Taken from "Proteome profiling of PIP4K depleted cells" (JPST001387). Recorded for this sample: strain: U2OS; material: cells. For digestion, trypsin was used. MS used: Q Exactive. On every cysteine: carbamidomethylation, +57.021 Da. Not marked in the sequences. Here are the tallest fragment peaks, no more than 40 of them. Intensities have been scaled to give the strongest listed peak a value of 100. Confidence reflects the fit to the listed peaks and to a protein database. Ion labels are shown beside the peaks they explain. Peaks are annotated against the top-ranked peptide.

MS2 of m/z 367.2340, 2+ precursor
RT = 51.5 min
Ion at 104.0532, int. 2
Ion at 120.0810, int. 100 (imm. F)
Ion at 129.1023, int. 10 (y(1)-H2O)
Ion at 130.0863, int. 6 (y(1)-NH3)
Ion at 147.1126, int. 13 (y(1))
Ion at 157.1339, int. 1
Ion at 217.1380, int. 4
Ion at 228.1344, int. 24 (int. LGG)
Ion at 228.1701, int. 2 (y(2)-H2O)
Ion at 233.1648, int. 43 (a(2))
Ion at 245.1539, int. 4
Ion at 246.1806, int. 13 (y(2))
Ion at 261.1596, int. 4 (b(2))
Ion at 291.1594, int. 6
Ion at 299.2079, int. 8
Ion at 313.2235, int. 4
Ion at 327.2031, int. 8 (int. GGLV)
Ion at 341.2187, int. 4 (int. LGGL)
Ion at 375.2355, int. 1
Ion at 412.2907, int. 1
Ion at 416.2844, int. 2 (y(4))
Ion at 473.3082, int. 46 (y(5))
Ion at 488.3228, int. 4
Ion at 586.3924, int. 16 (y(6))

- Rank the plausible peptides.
  FLGGLVK
Chance of being right: 0.99

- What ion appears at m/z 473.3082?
  The m/z 473.3082 peak is y(5), meaning the last 5 residues (GGLVK), charge 1+.

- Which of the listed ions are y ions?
  y1, y2, y4, y5 and y6.

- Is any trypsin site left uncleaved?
  Count: 0.

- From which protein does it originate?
  Extended synaptotagmin-1 (ESYT1, Q9BSJ8), residues 665 to 671.